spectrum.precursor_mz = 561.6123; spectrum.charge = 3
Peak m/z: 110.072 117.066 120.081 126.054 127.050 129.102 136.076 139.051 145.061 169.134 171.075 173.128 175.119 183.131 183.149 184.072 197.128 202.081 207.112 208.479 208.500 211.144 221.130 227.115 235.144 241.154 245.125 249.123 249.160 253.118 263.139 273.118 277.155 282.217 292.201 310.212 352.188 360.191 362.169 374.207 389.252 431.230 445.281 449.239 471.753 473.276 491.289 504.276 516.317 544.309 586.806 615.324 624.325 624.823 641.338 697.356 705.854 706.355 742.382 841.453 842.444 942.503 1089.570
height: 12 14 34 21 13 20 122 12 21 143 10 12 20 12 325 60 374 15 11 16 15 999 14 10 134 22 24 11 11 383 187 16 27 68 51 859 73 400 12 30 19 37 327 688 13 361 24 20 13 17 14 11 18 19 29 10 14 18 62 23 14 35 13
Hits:
1. GSGAYGTFTVTHDITR | 90%
Modifications: none
Molecular formula: C73H111N21O25
Share of listed intensity explained: 10%
Bond coverage: 12 of 15
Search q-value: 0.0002
Explained peaks: 175.119 is y1+; 389.252 is y3+; 504.276 is y4+; 641.338 is y5+; 742.382 is y6+; 841.453 is y7+; 942.503 is y8+; 471.753 is y8++; 1089.570 is y9+; 624.325 is y11++; 705.854 is y12++; 145.061 is b2+; 202.081 is b3+; 273.118 is b4+; 586.806 is y10-H2O++; 615.324 is y11-H2O++; 127.050 is b2-H2O+; 184.072 is b3-H2O+; 117.066 is a2+; 245.125 is a4+; 110.072 is immonium H; 120.081 is immonium F; 136.076 is immonium Y; 624.823 is y11++ 13C; 706.355 is y12++ 13C

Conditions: Proteolysis was carried out with trypsin. Fragmentation: HCD; instrument: Q Exactive.